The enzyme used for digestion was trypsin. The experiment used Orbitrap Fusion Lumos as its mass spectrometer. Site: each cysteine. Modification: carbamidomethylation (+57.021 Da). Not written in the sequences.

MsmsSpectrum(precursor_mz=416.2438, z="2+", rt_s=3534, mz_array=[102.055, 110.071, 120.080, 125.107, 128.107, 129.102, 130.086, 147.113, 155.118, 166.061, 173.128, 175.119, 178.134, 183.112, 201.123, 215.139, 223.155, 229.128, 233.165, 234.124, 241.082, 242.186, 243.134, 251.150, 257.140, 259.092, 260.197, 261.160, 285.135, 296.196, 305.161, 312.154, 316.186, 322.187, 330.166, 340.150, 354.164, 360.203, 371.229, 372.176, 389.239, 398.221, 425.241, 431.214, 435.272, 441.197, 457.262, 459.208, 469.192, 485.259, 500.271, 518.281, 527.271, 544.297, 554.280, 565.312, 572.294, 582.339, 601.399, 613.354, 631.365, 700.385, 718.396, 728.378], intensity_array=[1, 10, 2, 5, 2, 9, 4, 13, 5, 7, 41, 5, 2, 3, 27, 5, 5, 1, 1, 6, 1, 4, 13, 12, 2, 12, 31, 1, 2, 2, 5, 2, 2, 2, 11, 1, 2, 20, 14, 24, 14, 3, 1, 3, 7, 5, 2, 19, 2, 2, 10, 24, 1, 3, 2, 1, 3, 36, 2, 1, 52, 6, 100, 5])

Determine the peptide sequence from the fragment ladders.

The neutral mass calculated from the precursor m/z 416.2438 and charge 2+ is 830.473 Da.

Beginning at water plus a proton (19.018), read the y ions from the C-terminus:
y1 147.113: +128.095 = K
y2 260.197: +113.084 = L/I
y3 389.239: +129.042 = E
y4 518.281: +129.042 = E
y5 631.365: +113.084 = L/I
y6 718.396: +87.031 = S
Mass difference, last y ion to MH+: 113.08 = L/I

From the N-terminus, the b series, with one proton (1.007) as its origin:
b2 201.123: +200.116 = a gap (could be L/I + S, or T + V, in either order)
b? 572.294: +371.171 = a gap of unknown composition
Last b -> MH+ - H2O (whole peptide): 241.18 = a gap (could be K + L/I, in either order)

The matched peptide reads LSLEELK and has a calculated mass of 830.475 Da. Note that the steps do not separate L from I.

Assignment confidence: secure
Matched peaks: 147.113 is y1 +K, 260.197 is y2 +L, 389.239 is y3 +E, 518.281 is y4 +E, 631.365 is y5 +L, 316.186 is y5^2+, 718.396 is y6 +S, 201.123 is b2 +LS, 572.294 is b5 +LEE, 129.102 is y1-H2O, 130.086 is y1-NH3, 242.186 is y2-H2O, 371.229 is y3-H2O, 500.271 is y4-H2O, 613.354 is y5-H2O, 700.385 is y6-H2O, 183.112 is b2-H2O, 296.196 is b3-H2O, 425.241 is b4-H2O, 554.280 is b5-H2O, 173.128 is a2, 544.297 is a5, 215.139 is int LE-CO, 241.082 is int EE-H2O, 243.134 is int LE, 259.092 is int EE, 312.154 is int SLE-H2O, 330.166 is int SLE, 354.164 is int LEE-H2O, 372.176 is int LEE, 459.208 is int SLEE, 485.259 is int LEEL, 102.055 is E immonium